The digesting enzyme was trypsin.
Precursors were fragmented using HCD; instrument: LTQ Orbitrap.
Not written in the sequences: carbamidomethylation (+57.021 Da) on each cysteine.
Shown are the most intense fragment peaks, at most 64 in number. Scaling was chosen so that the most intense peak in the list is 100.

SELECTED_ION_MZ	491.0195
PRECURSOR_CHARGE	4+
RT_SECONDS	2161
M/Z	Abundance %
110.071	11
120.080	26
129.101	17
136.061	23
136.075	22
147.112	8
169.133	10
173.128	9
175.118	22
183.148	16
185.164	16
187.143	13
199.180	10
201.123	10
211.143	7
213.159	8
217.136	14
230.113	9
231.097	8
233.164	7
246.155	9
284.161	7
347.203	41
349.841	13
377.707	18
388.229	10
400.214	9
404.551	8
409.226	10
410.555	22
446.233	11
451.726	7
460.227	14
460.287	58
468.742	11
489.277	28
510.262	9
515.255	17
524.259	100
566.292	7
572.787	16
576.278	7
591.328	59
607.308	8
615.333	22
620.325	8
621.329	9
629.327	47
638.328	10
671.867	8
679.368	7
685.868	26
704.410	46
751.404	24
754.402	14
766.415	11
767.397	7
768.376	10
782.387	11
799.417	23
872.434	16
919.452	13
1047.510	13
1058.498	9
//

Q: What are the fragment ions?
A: y1 +R = 175.118, y2 +A = 246.155, y3 +T = 347.203, y4 +L = 460.287, y5 +M = 591.328, y6 +L = 704.410, y11++ = 671.867, b6 = 782.387, b7 +H = 919.452, b7++ = 460.227, b8 +Q = 1047.510, b8++ = 524.259, b8+++ = 349.841, b9++ +P = 572.787, b10++ +I = 629.327, b11++ +L = 685.868, b8-H2O++ = 515.255, b10-H2O++ = 620.325, b13-NH3++ = 799.417, a2 = 201.123, a6 = 754.402, int PI-CO = 183.148, int PI = 211.143, imm H = 110.071, imm Y = 136.075

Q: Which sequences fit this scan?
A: EVRPHYHQPILMLTAR (very strong)